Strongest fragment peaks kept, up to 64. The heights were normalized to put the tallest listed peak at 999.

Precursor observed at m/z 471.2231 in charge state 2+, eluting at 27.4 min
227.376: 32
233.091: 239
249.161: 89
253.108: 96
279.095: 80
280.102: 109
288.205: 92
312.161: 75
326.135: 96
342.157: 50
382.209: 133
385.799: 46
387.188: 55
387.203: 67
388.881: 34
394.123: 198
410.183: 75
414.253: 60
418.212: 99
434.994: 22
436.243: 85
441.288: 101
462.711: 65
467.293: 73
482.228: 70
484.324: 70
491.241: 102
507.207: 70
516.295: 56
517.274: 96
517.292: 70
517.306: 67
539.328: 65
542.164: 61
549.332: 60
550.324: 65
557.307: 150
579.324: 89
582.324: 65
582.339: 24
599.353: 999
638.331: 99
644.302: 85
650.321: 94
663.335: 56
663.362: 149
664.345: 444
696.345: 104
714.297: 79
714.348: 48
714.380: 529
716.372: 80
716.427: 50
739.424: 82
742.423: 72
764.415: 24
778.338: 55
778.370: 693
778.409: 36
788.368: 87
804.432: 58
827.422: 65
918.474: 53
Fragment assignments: 279.10 is b2, 288.21 is y2, 394.12 is b3, 418.21 is y3-17, 462.71 is p-17^2+, 484.32 is y4-64, 507.21 is b4, 599.35 is y5-64, 663.36 is y5, 714.38 is y6-64, 778.37 is y6
Top candidate: YDDLM(ox)LR (prob. 0.95)
Chemical formula: C40H64N10O14S
Precursor error: -0.8 ppm
Backbone bonds with an ion: 5 of 6
From protein: TonB-dependent receptor (CCNA_02910, A0A0H3CBS1)
Residues: 637-643
Order not fixed by the main ion series: L6-R7

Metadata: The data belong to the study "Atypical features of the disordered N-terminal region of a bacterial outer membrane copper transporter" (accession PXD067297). Sample organism: Caulobacter vibrioides NA1000. The sample: strain: NA1000; medium: PYE. Protein cleavage by trypsin. Tandem mass spectra were obtained on timsTOF Pro.